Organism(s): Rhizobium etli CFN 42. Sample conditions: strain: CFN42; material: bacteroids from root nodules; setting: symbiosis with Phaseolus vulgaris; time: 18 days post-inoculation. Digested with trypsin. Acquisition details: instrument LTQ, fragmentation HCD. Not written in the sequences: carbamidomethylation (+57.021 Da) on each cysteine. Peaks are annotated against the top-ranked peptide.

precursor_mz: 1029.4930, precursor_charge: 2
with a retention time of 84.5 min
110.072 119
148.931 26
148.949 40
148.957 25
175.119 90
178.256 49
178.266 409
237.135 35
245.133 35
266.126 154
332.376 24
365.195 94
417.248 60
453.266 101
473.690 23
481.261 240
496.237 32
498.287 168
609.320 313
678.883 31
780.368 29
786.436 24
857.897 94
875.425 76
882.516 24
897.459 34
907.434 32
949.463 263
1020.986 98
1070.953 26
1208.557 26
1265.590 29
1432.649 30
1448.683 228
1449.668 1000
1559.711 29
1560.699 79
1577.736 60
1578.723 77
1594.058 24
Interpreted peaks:
  110.072 immonium H
  175.119 y1
  237.135 internal VH
  245.133 b2
  266.126 internal HQ
  365.195 internal VHQ
  417.248 y3
  453.266 a4
  481.261 b4
  496.237 internal MVHQ
  609.320 b5
  780.368 y15-H2O^2+
  857.897 y16^2+
  875.425 y8
  1020.986 p-NH3^2+
  1208.557 y11
  1265.590 y12
  1432.649 y14-NH3
  1449.668 y14
  1559.711 y15-H2O
  1560.699 y15-NH3
  1577.736 y15
Rank 1: IMVHQPSGGFQ[Deamidated]GQASDIER
Confidence: strong
PTMs: deamidation on Q11; Formula: C87H136N26O30S; Mass error: +3.8 ppm; Bond coverage: 9 of 18; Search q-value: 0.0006; From protein: ATP-dependent Clp protease proteolytic subunit 2 (clpP2, Q2K9U7); Residues whose order the peaks leave open: I1-M2, P6-S7, G9-Q11, G12-D16, I17-E18